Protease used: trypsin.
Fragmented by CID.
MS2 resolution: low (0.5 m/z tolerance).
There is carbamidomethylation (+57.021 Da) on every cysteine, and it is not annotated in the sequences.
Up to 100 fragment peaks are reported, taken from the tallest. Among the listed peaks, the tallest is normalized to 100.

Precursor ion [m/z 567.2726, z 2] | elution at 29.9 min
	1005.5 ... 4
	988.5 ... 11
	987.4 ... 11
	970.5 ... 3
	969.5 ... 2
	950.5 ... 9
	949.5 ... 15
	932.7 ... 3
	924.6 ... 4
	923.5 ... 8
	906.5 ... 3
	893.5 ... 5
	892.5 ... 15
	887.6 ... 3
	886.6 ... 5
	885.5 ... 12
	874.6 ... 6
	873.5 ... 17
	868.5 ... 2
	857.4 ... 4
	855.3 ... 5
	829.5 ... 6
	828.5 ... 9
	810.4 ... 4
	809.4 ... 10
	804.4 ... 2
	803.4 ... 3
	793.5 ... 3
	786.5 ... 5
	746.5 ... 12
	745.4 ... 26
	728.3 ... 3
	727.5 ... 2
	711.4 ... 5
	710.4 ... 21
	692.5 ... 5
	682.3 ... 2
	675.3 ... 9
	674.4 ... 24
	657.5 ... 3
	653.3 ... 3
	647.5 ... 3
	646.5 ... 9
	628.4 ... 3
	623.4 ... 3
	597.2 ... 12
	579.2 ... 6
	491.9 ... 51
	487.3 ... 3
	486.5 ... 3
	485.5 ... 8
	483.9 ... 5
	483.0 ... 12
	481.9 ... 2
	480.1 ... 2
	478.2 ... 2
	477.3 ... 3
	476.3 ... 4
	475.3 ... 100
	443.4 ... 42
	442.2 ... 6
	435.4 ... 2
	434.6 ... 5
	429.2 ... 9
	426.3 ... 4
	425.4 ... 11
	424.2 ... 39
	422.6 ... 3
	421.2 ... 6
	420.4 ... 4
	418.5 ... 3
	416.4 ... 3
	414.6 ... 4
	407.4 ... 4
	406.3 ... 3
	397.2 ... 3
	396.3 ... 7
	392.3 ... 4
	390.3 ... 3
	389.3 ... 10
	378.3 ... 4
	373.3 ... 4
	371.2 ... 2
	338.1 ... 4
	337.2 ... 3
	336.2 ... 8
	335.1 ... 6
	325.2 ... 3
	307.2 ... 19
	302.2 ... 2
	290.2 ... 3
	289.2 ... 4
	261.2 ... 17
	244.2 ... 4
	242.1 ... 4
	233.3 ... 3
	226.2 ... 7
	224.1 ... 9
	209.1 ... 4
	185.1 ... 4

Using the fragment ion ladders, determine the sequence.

The precursor at m/z 567.2726, charge 2+, has a neutral mass of 1132.531 Da.

From the C-terminus, the y series, with water plus one proton (19.018) as its origin:
y2 261.2: +242.2 = a gap that could be E + L/I, or K/Q + N
y3 424.2: +163.0 = Y
y5 674.4: +250.2 = a gap that could be H + L/I, or S + Y
y6 745.4: +71.0 = A
y7 892.5: +147.1 = a gap consistent with F, or M(+15.99)
y8 949.5: +57.0 = G
MH+ minus the last y ion: 184.0 = a gap that could be A + L/I, or P + S

b series | from N-terminus | start H+ (1.007):
b2 185.1: +184.1 = a gap that could be A + L/I, or P + S
b3 242.1: +57.0 = G
b4 389.3: +147.2 = a gap consistent with F, or M(+15.99)
b6 597.2: +207.9 = a gap that could be A + H
b7 710.4: +113.2 = L/I
b8 873.5: +163.1 = Y
b9 987.4: +113.9 = N
Taking water and the last b ion from MH+ leaves 128.1 = K/Q

The complement of y 674.4 lies 137.1 from b 597.2: H

Result: (184.1 Da)G(147.2 Da)AHLYN(K/Q), incomplete where a mass is shown. L stands for leucine or isoleucine, which have the same mass.

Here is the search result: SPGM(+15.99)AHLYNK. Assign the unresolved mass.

184.1 Da is SP, whose residues add up to 184.085.
147.2 Da is M(+15.99), whose residues add up to 147.035.
Calculated mass 1132.534 Da; observed 1132.531 Da.

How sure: 0.99
Peak assignments: y2 = 261.2; y3 = 424.2; y5 = 674.4; y6 = 745.4; y7 = 892.5; y8 = 949.5; y8²⁺ = 475.3; b2 = 185.1; b3 = 242.1; b4 = 389.3; b6 = 597.2; b7 = 710.4; b8 = 873.5; b9 = 987.4; y2-NH3 = 244.2; b3-H2O = 224.1; b4-H2O = 371.2; b5-H2O = 442.2; b6-H2O = 579.2; b7-H2O = 692.5; b9-H2O = 969.5; b9-NH3 = 970.5; b4 13C = 390.3; y3 13C = 425.4; y5 13C = 675.3; b7 13C = 711.4; y6 13C = 746.5; b8 13C = 874.6; y7 13C = 893.5; y8 13C = 950.5